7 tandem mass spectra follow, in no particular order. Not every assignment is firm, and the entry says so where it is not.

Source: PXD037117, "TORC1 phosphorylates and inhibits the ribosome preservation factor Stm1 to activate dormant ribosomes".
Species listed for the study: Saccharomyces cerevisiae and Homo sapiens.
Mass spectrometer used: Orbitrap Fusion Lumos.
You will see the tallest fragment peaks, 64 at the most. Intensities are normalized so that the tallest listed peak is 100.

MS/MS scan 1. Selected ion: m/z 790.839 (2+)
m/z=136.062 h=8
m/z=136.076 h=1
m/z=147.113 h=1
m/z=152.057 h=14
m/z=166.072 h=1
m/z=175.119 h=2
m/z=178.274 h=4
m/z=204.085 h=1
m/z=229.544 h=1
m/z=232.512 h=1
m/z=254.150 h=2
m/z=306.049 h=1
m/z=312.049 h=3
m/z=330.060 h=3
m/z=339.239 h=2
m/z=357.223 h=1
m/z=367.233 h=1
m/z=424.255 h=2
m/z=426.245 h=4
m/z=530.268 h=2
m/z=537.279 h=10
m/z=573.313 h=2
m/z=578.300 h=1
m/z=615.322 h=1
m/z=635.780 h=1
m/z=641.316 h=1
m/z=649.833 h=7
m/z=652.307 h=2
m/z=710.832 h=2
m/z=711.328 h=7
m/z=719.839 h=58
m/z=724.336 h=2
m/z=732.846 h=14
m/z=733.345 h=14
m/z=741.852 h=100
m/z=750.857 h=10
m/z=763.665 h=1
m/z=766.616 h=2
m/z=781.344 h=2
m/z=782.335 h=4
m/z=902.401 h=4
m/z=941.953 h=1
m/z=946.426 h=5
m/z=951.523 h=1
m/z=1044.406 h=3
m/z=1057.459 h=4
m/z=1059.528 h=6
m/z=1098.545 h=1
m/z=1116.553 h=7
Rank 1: RVTS(ph)FEEDNFTR - 98%
Peak annotations: 175.119 y1; 357.223 b3; 426.245 b4-H3PO4; 537.279 y4; 573.313 b5-H3PO4; 652.307 y5; 741.852 precursor-H3PO4++; 781.344 y6; 782.335 precursor-NH3++; 946.426 b8-H3PO4; 1044.406 b8; 1057.459 y8

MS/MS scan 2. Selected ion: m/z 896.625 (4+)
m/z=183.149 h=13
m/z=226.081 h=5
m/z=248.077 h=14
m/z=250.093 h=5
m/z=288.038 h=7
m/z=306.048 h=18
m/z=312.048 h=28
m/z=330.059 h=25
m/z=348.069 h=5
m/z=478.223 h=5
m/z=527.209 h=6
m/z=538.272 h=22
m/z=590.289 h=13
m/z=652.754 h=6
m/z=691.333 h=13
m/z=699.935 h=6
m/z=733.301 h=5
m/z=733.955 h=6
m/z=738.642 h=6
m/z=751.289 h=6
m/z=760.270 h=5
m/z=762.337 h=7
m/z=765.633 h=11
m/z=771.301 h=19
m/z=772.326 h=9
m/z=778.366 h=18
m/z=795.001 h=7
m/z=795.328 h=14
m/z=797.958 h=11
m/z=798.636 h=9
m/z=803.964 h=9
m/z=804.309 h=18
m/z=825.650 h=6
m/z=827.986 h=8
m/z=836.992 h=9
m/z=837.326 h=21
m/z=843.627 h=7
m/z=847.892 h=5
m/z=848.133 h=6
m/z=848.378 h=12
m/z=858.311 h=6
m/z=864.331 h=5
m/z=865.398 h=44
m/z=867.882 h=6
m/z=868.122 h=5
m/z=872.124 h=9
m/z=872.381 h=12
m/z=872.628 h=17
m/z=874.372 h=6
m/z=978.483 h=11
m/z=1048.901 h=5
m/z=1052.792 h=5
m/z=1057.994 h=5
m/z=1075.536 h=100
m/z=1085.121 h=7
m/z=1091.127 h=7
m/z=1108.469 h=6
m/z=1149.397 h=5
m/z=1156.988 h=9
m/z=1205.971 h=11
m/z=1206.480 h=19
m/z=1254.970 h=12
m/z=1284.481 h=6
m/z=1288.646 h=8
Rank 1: not identified

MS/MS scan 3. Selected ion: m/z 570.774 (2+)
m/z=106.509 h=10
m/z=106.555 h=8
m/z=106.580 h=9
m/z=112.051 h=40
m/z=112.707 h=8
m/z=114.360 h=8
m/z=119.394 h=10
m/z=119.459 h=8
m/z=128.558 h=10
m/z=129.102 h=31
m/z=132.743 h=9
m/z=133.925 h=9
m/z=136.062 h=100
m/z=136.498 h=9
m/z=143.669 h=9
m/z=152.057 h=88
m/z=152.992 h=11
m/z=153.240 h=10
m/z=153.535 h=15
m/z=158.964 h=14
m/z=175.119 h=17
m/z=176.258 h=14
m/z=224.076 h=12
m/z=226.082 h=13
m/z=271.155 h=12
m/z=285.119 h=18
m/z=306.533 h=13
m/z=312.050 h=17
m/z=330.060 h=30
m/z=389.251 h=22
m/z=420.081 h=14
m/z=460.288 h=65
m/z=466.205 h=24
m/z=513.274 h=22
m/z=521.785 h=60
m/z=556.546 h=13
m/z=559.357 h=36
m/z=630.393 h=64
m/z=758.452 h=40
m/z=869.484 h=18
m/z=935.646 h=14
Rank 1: SS(ph)QQAVAITR - 60% / S(ph)SQQAVAITR - 40%
The doubt is over which residue is modified.
Peak annotations (top candidate): 175.119 y1; 285.119 b3-H3PO4; 389.251 y3; 460.288 y4; 521.785 precursor-H3PO4++; 559.357 y5; 630.393 y6; 758.452 y7; 869.484 y8-NH3

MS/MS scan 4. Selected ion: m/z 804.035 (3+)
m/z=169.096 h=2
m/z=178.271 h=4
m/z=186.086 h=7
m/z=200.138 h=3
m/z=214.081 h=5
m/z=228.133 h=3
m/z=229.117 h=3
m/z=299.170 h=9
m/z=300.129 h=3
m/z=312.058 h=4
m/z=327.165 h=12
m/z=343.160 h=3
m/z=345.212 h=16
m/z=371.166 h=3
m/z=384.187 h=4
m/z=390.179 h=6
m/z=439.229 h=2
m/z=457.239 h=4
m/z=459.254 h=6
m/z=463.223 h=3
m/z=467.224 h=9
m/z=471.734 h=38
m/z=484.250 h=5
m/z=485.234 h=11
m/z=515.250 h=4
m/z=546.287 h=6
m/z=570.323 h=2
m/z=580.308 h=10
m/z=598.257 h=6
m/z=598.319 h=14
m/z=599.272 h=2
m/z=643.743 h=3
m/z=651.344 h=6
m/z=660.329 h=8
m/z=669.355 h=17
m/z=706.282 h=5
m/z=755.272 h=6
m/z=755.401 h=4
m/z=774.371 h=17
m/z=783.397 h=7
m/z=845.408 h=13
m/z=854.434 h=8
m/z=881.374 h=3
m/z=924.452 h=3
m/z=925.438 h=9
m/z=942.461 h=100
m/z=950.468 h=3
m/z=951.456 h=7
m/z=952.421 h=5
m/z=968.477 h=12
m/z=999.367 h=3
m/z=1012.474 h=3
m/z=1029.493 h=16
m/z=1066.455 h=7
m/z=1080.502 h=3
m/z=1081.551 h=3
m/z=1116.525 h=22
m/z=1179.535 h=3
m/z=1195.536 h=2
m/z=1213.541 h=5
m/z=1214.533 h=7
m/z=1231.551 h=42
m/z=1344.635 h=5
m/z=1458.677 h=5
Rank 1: SGS(ph)IGTLANANIDSSPANNSNPTK - 45% / S(ph)GSIGTLANANIDSSPANNSNPTK - 45% / SGSIGT(ph)LANANIDSSPANNSNPTK - 5%
The doubt is over which residue is modified.
Peak annotations (top candidate): 169.096 int. PA; 186.086 int. AN; 200.138 int. NI-CO; 214.081 b3-H3PO4; 228.133 int. NI; 229.117 int. ID; 299.170 int. LAN; 300.129 int. NAN; 312.058 b3; 327.165 b4-H3PO4; 343.160 int. NID; 345.212 y3; 371.166 int. ANAN; 384.187 b5-H3PO4; 459.254 y4; 463.223 y9-NH3++; 471.734 y9++; 485.234 b6-H3PO4; 515.250 y10++; 546.287 y5; 598.257 int. PANNSN; 598.319 b7-H3PO4; 660.329 y6; 669.355 b8-H3PO4; 774.371 y7; 783.397 b9-H3PO4; 845.408 y8; 854.434 b10-H3PO4; 881.374 b9; 924.452 y9-H2O; 925.438 y9-NH3; 942.461 y9; 968.477 b11-H3PO4; 1012.474 y10-NH3; 1029.493 y10; 1066.455 b11; 1081.551 b12-H3PO4; 1116.525 y11; 1179.535 b12; 1213.541 y12-H2O; 1214.533 y12-NH3; 1231.551 y12; 1344.635 y13; 1458.677 y14

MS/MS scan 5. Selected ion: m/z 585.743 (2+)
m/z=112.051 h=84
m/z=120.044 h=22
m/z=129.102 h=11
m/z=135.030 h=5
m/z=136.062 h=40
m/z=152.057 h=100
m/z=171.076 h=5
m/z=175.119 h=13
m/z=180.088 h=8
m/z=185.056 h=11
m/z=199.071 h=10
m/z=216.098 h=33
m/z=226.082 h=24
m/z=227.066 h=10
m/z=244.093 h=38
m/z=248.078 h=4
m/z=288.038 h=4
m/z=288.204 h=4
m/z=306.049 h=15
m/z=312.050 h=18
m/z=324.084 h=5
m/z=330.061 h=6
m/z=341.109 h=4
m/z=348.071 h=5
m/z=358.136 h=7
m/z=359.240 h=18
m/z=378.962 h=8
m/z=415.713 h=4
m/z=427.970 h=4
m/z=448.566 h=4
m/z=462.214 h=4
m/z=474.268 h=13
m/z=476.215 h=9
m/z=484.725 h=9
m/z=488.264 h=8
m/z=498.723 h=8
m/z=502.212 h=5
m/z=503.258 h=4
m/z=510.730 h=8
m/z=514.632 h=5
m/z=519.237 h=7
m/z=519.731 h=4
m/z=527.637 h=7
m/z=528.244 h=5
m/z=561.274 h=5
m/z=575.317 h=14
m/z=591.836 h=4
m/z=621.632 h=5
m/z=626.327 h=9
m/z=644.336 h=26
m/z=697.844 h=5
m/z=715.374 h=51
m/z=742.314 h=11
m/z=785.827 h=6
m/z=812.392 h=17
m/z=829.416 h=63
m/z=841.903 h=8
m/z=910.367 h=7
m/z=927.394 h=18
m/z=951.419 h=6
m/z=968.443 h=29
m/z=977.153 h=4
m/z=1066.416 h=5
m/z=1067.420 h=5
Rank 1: NENAS(ph)TDALR - 98%
Peak annotations: 175.119 y1; 216.098 a2; 226.082 b2-H2O; 227.066 b2-NH3; 244.093 b2; 288.204 y2; 341.109 b3-NH3; 358.136 b3; 359.240 y3; 474.268 y4; 575.317 y5; 644.336 y6-H3PO4; 715.374 y7-H3PO4; 742.314 y6; 829.416 y8-H3PO4; 910.367 y8-NH3; 927.394 y8

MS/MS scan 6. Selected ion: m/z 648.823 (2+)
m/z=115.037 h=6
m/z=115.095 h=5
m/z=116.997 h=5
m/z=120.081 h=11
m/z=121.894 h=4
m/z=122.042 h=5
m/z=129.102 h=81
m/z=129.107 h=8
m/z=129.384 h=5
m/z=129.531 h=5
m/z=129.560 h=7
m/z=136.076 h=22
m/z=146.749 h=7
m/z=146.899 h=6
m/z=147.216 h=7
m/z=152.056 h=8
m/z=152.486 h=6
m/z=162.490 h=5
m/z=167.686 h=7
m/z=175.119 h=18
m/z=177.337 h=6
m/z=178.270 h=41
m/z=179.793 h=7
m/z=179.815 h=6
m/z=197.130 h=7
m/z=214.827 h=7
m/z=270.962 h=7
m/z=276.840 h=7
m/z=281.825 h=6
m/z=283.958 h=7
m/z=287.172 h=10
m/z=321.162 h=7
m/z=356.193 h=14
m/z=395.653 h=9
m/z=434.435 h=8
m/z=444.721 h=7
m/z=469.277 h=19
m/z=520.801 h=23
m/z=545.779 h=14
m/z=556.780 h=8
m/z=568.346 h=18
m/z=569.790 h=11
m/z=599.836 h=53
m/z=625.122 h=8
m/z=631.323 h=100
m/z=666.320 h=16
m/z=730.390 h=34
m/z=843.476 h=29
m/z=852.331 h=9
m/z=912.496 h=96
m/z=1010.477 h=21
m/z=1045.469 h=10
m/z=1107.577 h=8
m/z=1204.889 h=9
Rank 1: SAKS(ph)IVPLMDR - 99%
Peak annotations: 175.119 y1; 197.130 int. VP; 287.172 b3; 356.193 b4-H3PO4; 469.277 b5-H3PO4; 520.801 y9-H3PO4++; 568.346 b6-H3PO4; 569.790 y9++; 599.836 precursor-H3PO4++; 631.323 y5; 666.320 b6; 730.390 y6; 843.476 y7; 912.496 y8-H3PO4; 1010.477 y8

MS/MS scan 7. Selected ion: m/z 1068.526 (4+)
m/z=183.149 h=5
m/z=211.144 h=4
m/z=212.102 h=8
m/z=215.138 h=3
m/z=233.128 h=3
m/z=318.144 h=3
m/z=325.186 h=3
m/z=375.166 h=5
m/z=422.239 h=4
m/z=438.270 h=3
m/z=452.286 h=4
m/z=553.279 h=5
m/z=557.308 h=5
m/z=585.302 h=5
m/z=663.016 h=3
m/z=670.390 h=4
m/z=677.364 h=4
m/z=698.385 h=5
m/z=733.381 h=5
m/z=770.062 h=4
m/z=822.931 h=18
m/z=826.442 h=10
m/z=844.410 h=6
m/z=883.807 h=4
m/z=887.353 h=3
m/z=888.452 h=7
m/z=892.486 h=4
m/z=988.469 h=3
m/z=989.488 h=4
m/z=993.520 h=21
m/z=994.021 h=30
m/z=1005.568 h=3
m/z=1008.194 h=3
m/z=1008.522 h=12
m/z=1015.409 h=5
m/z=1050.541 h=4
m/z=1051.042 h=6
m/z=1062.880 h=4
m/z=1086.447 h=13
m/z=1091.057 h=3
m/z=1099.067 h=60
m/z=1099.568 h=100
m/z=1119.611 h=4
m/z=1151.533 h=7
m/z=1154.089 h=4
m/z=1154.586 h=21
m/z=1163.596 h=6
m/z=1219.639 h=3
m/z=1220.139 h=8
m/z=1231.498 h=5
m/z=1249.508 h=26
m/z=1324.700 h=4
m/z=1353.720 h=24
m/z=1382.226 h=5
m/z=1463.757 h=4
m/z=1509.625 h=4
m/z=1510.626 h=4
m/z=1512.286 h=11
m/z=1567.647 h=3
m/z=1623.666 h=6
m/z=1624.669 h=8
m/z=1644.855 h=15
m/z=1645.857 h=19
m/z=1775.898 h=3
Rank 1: no peptide assigned